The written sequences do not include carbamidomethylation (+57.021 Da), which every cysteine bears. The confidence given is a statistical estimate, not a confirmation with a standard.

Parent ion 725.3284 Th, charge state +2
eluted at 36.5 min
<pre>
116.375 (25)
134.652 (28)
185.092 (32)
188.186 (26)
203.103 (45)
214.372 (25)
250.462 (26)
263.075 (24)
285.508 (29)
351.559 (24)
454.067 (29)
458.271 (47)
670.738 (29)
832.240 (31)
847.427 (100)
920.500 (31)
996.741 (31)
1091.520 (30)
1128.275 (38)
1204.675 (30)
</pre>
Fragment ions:
  458.271 y4
  847.427 y7 +PYE
  203.103 a2
Proposed peptide: TEENEPYEPSVR
Certainty: possible
Precursor neutral mass: 1448.642 Da

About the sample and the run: This sample is of Sparus aurata origin. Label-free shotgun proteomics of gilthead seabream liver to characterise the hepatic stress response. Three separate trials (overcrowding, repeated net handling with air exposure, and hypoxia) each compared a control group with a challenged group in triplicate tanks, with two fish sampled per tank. Proteolysis: trypsin. The instrument used was Q Exactive.